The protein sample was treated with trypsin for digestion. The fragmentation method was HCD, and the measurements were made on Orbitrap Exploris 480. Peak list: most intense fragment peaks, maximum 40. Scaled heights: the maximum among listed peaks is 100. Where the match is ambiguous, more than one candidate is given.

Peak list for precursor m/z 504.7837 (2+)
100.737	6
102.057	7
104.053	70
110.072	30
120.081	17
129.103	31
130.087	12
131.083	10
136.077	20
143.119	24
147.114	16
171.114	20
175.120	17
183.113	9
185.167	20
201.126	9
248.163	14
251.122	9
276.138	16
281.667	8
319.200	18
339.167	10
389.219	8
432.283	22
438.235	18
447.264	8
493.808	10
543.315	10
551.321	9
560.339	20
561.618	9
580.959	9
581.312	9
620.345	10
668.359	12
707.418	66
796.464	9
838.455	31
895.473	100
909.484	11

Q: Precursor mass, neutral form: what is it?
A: 1007.553 Da, the result of (m/z minus 1.00728) times 2.

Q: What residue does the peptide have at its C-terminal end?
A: Lysine, i.e. K.

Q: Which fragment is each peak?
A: 147.114 [y(1) +K] | 248.163 [y(2) +T] | 319.200 [y(3) +A] | 432.283 [y(4) +L] | 560.339 [y(5) +Q] | 707.418 [y(6) +F] | 838.455 [y(7) +M] | 895.473 [y(8) +G] | 171.114 [b(2) +LG] | 129.103 [y(1)-H2O] | 130.087 [y(1)-NH3] | 543.315 [y(5)-NH3] | 143.119 [a(2)] | 276.138 [internal-FQ] | 389.219 [internal-FQL] | 104.053 [imm(M)] | 120.081 [imm(F)]

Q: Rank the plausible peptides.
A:
#1 LGMFQLATK, 0.99